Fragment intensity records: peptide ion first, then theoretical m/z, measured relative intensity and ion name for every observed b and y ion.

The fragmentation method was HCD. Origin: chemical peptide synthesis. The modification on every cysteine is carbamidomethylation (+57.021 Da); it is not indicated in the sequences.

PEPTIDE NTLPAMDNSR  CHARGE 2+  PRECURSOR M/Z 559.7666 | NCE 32
790.351 ... 100 <y7+>
216.098 ... 32 <b2+>
395.679 ... 20 <y7++>
175.119 ... 15 <y1+>
329.182 ... 9 <b3+>
376.194 ... 9 <y3+>
903.435 ... 8 <y8+>
693.298 ... 6 <y6+>
622.261 ... 5 <y5+>
452.221 ... 3 <y8++>
491.221 ... 2 <y4+>
502.745 ... 1 <y9++>
628.312 ... 1 <b6+>
743.339 ... 1 <b7+>
1004.483 ... 1 <y9+>
497.272 ... 1 <b5+>

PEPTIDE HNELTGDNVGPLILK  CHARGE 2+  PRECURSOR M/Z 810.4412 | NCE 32
252.109 ... 100 <b2+>
1037.465 ... 70 <b10+>
147.113 ... 64 <y1+>
260.197 ... 52 <y2+>
381.152 ... 49 <b3+>
980.443 ... 48 <b9+>
640.439 ... 41 <y6+>
494.236 ... 40 <b4+>
1126.647 ... 37 <y11+>
1482.816 ... 32 <y14+>
1247.601 ... 29 <b12+>
1368.773 ... 25 <y13+>
567.762 ... 24 <b11++>
767.332 ... 23 <b7+>
624.304 ... 22 <b12++>
881.375 ... 21 <b8+>
373.281 ... 21 <y3+>
519.236 ... 20 <b10++>
1239.731 ... 20 <y12+>
583.418 ... 19 <y5+>
853.551 ... 16 <y8+>
1025.599 ... 16 <y10+>
1360.686 ... 14 <b13+>
1473.770 ... 11 <b14+>
595.283 ... 10 <b5+>
441.191 ... 10 <b8++>
490.725 ... 8 <b9++>
739.508 ... 8 <y7+>
652.305 ... 6 <b6+>
737.388 ... 5 <b14++>
680.846 ... 4 <b13++>
968.578 ... 3 <y9+>
486.365 ... 3 <y4+>

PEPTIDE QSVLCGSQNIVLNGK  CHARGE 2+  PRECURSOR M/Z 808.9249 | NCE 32
318.177 ... 100 <y3+>
216.098 ... 87 <b2+>
1189.599 ... 63 <y11+>
431.261 ... 62 <y4+>
147.113 ... 57 <y1+>
315.166 ... 51 <b3+>
428.250 ... 42 <b4+>
204.134 ... 38 <y2+>
1029.569 ... 36 <y10+>
1302.683 ... 27 <y12+>
530.330 ... 25 <y5+>
1186.589 ... 22 <b11+>
515.288 ... 5 <y10++>
588.281 ... 4 <b5+>
974.436 ... 2 <b9+>

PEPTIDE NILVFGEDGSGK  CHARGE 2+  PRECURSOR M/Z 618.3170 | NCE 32
228.134 ... 100 <b2+>
147.113 ... 63 <y1+>
796.347 ... 49 <y8+>
341.218 ... 49 <b3+>
348.188 ... 43 <y4+>
649.279 ... 26 <y7+>
1008.500 ... 21 <y10+>
463.215 ... 17 <y5+>
895.416 ... 14 <y9+>
204.134 ... 8 <y2+>
448.211 ... 6 <y9++>
291.166 ... 4 <y3+>
440.287 ... 3 <b4+>
945.468 ... 2 <b9+>
1032.500 ... 2 <b10+>
592.257 ... 1 <y6+>
644.377 ... 1 <b6+>
587.355 ... 1 <b5+>
398.677 ... 1 <y8++>